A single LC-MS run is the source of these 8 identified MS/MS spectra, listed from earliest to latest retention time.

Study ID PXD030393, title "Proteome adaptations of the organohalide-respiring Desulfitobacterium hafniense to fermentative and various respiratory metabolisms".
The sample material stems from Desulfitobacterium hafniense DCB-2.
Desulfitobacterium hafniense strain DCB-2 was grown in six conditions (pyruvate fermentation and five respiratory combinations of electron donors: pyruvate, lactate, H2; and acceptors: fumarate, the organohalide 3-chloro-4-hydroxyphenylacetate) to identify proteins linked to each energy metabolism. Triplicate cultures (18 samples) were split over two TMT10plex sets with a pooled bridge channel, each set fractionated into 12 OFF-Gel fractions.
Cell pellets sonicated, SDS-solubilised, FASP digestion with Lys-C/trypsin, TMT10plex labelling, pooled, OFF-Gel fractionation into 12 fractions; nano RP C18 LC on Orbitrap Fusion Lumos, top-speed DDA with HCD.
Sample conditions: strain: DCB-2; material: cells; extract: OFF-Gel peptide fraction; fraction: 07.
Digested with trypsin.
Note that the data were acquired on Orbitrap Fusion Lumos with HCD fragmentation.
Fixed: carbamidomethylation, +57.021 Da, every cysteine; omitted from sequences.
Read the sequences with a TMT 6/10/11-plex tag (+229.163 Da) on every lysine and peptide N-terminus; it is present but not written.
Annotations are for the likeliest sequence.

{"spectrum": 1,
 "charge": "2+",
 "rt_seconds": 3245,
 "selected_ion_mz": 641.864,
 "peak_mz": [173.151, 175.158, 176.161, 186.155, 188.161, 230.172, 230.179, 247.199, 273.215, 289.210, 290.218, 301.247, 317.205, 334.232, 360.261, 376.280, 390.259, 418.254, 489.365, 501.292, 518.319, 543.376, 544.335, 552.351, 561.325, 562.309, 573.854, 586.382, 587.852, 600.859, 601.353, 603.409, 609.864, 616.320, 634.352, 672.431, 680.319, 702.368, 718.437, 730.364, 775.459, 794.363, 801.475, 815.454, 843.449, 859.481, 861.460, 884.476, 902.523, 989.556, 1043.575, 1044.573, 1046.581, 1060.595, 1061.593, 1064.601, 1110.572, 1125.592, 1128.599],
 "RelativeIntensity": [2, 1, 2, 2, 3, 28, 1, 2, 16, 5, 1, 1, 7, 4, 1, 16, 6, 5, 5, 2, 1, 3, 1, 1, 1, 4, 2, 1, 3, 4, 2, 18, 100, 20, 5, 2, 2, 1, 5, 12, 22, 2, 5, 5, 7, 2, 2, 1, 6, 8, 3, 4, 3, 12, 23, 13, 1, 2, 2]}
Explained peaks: 376.280 -> y1 +K, 489.365 -> y2 +I, 603.409 -> y3 +N, 718.437 -> y4 +D, 317.205 -> b1 +S, 418.254 -> b2 +T, 680.319 -> b4 +M[Oxidation]D, 794.363 -> b5 +N, 586.382 -> y3-NH3, 801.475 -> y5-CH4SO, 902.523 -> y6-CH4SO, 501.292 -> b3-CH4SO, 616.320 -> b4-CH4SO, 730.364 -> b5-CH4SO, 843.449 -> b6-CH4SO, 289.210 -> a1, 390.259 -> a2, 609.864 -> p-CH4SO++, 230.172 -> whole tag
Shortlist: {"STM[Oxidation]DNIK": 0.99}

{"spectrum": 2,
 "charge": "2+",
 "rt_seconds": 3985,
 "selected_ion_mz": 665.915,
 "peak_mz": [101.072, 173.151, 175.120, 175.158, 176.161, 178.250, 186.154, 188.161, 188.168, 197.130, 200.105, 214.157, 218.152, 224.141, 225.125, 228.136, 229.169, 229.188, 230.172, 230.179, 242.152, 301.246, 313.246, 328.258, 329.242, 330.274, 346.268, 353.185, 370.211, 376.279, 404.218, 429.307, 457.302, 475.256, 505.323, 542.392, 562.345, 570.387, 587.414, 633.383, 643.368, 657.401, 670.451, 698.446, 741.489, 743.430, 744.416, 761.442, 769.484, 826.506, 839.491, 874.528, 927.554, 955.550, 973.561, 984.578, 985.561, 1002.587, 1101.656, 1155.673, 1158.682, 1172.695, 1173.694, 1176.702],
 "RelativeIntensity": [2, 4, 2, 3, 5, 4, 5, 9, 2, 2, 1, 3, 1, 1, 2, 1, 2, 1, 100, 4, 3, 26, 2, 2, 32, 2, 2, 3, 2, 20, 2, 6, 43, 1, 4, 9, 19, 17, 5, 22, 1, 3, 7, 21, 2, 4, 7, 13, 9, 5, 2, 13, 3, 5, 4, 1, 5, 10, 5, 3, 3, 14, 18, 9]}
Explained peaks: 376.279 -> y1 +K, 505.323 -> y2 +E, 562.345 -> y3 +G, 633.383 -> y4 +A, 761.442 -> y5 +Q, 874.528 -> y6 +L, 1002.587 -> y7 +Q, 329.242 -> b1 +V, 457.302 -> b2 +Q, 570.387 -> b3 +L, 698.446 -> b4 +Q, 769.484 -> b5 +A, 826.506 -> b6 +G, 955.550 -> b7 +E, 743.430 -> y5-H2O, 744.416 -> y5-NH3, 984.578 -> y7-H2O, 985.561 -> y7-NH3, 301.246 -> a1, 429.307 -> a2, 542.392 -> a3, 670.451 -> a4, 741.489 -> a5, 927.554 -> a7, 657.401 -> p-NH3++, 200.105 -> QA internal, 214.157 -> QL-CO internal, 242.152 -> QL internal, 370.211 -> QLQ internal, 101.072 -> immonium Q, 230.172 -> whole tag
Shortlist: {"VQLQAGEK": 0.99}

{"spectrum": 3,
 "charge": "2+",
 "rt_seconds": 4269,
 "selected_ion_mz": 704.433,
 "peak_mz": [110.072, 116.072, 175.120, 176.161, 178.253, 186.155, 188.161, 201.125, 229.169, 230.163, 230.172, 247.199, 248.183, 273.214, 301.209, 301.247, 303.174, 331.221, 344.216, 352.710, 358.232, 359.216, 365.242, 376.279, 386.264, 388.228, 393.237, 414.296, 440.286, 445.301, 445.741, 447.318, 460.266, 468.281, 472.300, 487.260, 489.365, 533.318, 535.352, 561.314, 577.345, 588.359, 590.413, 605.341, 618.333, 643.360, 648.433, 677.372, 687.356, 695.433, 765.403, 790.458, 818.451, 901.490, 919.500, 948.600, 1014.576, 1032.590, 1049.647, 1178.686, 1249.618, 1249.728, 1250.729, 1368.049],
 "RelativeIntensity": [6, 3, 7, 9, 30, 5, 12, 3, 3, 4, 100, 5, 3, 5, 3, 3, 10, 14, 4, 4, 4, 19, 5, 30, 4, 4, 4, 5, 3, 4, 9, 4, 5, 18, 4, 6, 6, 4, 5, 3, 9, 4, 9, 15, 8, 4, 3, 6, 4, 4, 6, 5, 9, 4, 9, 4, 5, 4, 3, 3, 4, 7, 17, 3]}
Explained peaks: 376.279 -> y1 +K, 489.365 -> y2 +I, 590.413 -> y3 +T, 948.600 -> y7, 1049.647 -> y8 +T, 359.216 -> b1 +E, 460.266 -> b2 +T, 561.314 -> b3 +T, 618.333 -> b4 +G, 818.451 -> b6 +SI, 919.500 -> b7 +T, 1032.590 -> b8 +I, 687.356 -> b5-H2O, 901.490 -> b7-H2O, 1014.576 -> b8-H2O, 331.221 -> a1, 533.318 -> a3, 790.458 -> a6, 695.433 -> p-H2O++, 230.172 -> whole tag
Shortlist: {"ETTGSITIK": 0.99}

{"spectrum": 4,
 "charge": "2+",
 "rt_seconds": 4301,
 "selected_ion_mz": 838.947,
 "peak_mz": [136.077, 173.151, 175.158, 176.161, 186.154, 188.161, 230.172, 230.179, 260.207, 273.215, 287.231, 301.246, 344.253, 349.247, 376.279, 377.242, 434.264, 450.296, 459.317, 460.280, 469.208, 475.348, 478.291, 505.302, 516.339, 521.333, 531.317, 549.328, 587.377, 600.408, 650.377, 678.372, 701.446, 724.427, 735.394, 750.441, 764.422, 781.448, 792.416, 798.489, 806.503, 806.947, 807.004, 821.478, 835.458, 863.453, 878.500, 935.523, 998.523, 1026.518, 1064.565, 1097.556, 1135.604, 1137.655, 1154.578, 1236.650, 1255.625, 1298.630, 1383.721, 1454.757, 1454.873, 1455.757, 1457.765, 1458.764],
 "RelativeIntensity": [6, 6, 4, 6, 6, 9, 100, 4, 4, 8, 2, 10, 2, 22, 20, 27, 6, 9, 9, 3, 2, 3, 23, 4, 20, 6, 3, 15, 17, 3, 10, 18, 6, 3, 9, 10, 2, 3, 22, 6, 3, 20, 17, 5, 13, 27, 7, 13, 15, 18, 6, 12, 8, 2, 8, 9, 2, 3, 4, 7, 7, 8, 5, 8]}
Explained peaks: 376.279 -> y1 +K, 377.242 -> b1 +F, 478.291 -> b2 +T, 549.328 -> b3 +A, 678.372 -> b4 +E, 735.394 -> b5 +G, 792.416 -> b6 +G, 863.453 -> b7 +A, 1026.518 -> b8 +Y, 1097.556 -> b9 +A, 1154.578 -> b10 +G, 459.317 -> y2-CH4SO, 505.302 -> y2-H2O, 516.339 -> y3-CH4SO, 587.377 -> y4-CH4SO, 750.441 -> y5-CH4SO, 821.478 -> y6-CH4SO, 878.500 -> y7-CH4SO, 935.523 -> y8-CH4SO, 1064.565 -> y9-CH4SO, 1135.604 -> y10-CH4SO, 1236.650 -> y11-CH4SO, 460.280 -> b2-H2O, 531.317 -> b3-H2O, 349.247 -> a1, 450.296 -> a2, 521.333 -> a3, 650.377 -> a4, 764.422 -> a6, 835.458 -> a7, 998.523 -> a8, 806.947 -> p-CH4SO++, 136.077 -> immonium Y, 230.172 -> whole tag
Shortlist: {"FTAEGGAYAGM[Oxidation]K": 0.99}

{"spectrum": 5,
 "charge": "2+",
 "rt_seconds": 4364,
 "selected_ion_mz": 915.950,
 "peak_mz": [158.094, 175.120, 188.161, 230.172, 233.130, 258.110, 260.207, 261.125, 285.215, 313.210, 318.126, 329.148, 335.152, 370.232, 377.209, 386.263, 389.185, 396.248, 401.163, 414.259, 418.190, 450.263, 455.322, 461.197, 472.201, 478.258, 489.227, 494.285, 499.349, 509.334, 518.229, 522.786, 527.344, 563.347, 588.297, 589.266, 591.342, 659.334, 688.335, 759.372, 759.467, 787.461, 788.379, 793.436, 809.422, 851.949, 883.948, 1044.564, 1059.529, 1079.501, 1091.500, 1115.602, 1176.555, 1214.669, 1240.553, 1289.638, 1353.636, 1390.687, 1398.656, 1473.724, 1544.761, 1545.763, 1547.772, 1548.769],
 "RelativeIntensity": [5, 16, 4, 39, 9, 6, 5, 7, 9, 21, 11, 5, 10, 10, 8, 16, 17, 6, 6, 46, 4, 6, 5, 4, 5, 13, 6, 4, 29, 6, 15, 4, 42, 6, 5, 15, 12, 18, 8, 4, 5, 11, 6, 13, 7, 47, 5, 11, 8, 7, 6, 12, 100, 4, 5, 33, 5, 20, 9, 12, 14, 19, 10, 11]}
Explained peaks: 175.120 -> y1 +R, 335.152 -> y2 +C, 1240.553 -> y10, 1353.636 -> y11 +I, 377.209 -> b1 +M[Oxidation], 478.258 -> b2 +T, 591.342 -> b3 +I, 158.094 -> y1-NH3, 318.126 -> y2-NH3, 418.190 -> y3-CH4SO, 489.227 -> y4-CH4SO, 588.297 -> y5-CH4SO, 659.334 -> y6-CH4SO, 788.379 -> y7-CH4SO, 1079.501 -> y9-CH4SO, 1176.555 -> y10-CH4SO, 1289.638 -> y11-CH4SO, 1390.687 -> y12-CH4SO, 414.259 -> b2-CH4SO, 527.344 -> b3-CH4SO, 787.461 -> b5-CH4SO, 1044.564 -> b7-CH4SO, 1115.602 -> b8-CH4SO, 1214.669 -> b9-CH4SO, 450.263 -> a2, 563.347 -> a3, 883.948 -> p-CH4SO++, 230.172 -> whole tag
Shortlist: {"M[Oxidation]TIPYQEAVAM[Oxidation]CR": 0.90}

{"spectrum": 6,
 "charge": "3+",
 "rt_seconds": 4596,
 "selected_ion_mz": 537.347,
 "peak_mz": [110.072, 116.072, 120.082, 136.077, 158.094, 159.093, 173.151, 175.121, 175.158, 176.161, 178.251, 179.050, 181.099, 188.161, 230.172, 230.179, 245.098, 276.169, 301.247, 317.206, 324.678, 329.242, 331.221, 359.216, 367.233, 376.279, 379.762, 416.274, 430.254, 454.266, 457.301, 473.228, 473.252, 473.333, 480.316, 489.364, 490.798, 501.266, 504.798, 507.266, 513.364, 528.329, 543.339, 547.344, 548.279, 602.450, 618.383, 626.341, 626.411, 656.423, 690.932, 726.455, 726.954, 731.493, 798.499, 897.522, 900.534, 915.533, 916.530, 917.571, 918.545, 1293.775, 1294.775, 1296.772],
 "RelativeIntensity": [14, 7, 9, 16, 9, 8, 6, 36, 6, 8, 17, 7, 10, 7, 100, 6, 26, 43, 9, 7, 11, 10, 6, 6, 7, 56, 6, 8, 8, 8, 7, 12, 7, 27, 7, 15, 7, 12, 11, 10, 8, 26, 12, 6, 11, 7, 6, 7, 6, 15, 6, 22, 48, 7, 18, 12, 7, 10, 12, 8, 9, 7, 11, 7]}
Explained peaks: 376.279 -> y1 +K, 489.364 -> y2 +L, 602.450 -> y3 +L, 731.493 -> y4 +E, 626.411 -> y6++ +KY, 359.216 -> b1 +E, 504.798 -> b4++ +KYE, 331.221 -> a1, 136.077 -> immonium Y, 230.172 -> whole tag
Shortlist: {"EKYELLK": 0.90}

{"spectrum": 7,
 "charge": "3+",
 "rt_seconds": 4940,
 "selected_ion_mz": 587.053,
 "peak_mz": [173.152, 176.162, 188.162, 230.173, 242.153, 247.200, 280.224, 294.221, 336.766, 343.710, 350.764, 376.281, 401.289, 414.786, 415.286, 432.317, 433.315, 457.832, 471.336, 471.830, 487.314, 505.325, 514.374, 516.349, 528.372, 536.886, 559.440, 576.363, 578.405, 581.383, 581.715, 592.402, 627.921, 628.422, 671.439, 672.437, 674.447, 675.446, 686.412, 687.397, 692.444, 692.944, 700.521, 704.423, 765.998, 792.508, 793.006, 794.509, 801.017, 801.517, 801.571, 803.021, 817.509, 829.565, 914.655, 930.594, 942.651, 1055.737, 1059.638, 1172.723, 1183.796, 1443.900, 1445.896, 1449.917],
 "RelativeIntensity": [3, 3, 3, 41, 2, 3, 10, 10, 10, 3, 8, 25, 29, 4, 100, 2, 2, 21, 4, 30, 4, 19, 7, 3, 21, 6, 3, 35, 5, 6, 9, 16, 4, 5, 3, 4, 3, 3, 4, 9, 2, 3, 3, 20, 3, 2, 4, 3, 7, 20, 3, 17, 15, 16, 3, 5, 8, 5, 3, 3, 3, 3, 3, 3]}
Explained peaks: 376.281 -> y1 +K, 505.325 -> y2 +E, 576.363 -> y3 +A, 704.423 -> y4 +Q, 817.509 -> y5 +L, 930.594 -> y6 +I, 1059.638 -> y7 +E, 1172.723 -> y8 +L, 294.221 -> b1++ +K, 700.521 -> b2 +L, 350.764 -> b2++, 829.565 -> b3 +E, 415.286 -> b3++, 942.651 -> b4 +I, 471.830 -> b4++, 1055.737 -> b5 +L, 528.372 -> b5++, 1183.796 -> b6 +Q, 592.402 -> b6++, 627.921 -> b7++ +A, 692.444 -> b8++ +E, 487.314 -> y2-H2O, 686.412 -> y4-H2O, 687.397 -> y4-NH3, 343.710 -> y4-H2O++, 559.440 -> a1, 801.571 -> a3, 914.655 -> a4, 581.383 -> p-NH3+++, 242.153 -> LQ internal, 230.173 -> whole tag, 581.715 -> p-NH3+++ 13C, 628.422 -> b7++ 13C, 692.944 -> b8++ 13C
Shortlist: {"KLEILQAEK": 0.99}

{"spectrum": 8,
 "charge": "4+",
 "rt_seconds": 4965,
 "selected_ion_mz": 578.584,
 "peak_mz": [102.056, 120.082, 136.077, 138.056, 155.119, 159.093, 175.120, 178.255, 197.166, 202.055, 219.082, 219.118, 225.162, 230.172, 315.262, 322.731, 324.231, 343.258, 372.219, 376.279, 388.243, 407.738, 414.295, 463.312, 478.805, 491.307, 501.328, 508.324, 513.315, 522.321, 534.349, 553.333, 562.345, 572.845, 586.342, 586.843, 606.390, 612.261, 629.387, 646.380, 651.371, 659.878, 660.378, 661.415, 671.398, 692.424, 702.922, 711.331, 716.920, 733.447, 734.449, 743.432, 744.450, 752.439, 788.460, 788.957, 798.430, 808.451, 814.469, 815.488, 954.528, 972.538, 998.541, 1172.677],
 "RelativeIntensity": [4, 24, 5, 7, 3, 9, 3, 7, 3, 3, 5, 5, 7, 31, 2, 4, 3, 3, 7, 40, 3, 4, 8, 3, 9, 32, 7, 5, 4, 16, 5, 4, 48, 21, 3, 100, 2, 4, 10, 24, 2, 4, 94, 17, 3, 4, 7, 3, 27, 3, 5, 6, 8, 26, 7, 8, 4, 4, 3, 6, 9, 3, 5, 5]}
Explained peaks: 376.279 -> y1 +K, 491.307 -> y2 +D, 562.345 -> y3 +A, 661.415 -> y4 +V, 808.451 -> y5 +M[Oxidation], 322.731 -> b2++ +GK, 478.805 -> b5++ +PTN, 522.321 -> b6++ +S, 1172.677 -> b7 +E, 586.843 -> b7++, 660.378 -> b8++ +F, 716.920 -> b9++ +I, 752.439 -> b10++ +A, 744.450 -> y5-CH4SO, 815.488 -> y6-CH4SO, 513.315 -> b6-H2O++, 651.371 -> b8-H2O++, 743.432 -> b10-H2O++, 219.082 -> AM[Oxidation] internal, 102.056 -> immonium E, 120.082 -> immonium F, 230.172 -> whole tag
Shortlist: {"GKPTNSEFIAM[Oxidation]VADK": 0.99}